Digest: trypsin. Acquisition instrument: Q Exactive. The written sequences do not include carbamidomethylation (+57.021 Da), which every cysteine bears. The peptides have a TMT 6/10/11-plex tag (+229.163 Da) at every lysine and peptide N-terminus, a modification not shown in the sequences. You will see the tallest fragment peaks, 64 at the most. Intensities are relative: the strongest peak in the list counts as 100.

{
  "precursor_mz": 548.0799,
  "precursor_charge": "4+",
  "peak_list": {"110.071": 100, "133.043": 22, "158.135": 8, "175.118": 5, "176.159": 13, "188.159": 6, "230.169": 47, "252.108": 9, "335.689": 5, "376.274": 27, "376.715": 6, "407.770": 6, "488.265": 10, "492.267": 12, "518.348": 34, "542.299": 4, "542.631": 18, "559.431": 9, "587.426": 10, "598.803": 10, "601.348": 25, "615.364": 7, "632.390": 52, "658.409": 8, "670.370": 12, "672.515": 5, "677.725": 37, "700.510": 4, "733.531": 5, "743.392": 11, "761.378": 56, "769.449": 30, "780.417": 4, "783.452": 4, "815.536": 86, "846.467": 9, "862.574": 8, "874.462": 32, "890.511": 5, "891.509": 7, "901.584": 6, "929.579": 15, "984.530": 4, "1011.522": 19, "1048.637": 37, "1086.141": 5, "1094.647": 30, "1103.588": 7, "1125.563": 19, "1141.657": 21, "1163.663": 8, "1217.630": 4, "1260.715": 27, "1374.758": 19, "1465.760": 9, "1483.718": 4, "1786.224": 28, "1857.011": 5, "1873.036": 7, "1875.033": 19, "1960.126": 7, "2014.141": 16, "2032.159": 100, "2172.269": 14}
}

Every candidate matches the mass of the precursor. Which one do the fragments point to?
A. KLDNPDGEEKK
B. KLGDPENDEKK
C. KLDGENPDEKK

(A)
b and y ions matched: 12 for A, 5 for B and 7 for C.

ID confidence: 99%
Ion assignments:
230.169,tag ion
376.274,y1
559.431,a1
587.426,b1
672.515,a2
700.510,b2
733.531,y2
815.536,b3
862.574,y3
901.584,a4
929.579,b4
1048.637,y5
1141.657,b6
1163.663,y6
1260.715,y7
1374.758,y8